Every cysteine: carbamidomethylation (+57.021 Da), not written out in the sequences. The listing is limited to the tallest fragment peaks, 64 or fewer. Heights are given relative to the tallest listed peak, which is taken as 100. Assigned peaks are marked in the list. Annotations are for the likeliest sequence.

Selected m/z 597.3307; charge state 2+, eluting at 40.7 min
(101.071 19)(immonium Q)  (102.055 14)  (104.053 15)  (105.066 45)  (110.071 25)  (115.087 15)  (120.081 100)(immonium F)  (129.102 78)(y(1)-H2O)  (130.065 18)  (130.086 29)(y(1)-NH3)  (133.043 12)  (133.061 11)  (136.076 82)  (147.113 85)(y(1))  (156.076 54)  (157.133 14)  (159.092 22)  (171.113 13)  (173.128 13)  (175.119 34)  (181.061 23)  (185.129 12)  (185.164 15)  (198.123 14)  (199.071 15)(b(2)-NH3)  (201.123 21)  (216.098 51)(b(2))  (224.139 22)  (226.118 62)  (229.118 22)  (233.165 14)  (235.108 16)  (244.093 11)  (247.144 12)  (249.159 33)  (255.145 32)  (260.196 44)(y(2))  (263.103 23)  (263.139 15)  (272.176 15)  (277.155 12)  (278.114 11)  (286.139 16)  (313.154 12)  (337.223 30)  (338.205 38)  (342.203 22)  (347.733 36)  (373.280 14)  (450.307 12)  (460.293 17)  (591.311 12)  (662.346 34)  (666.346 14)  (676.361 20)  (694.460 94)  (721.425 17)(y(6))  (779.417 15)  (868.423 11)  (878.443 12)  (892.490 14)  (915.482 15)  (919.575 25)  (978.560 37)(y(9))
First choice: SQGSLFQSVLK (90%)
Mass error: +1.4 ppm
Bond coverage: 4 of 10
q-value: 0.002
Measured neutral mass: 1192.647 Da
Order taken from the database: S1-Q2, G3-L5, F6-V9

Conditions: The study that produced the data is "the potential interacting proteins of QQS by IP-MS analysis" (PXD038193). The specimen is from Arabidopsis thaliana. Sample conditions: material: anthers; time: flower stage 12-15; genotype: QQS overexpression (35S:QQS-Flag); extract: anti-FLAG immunoprecipitation. Digestion enzyme: trypsin. Precursors were fragmented using HCD; instrument: LTQ.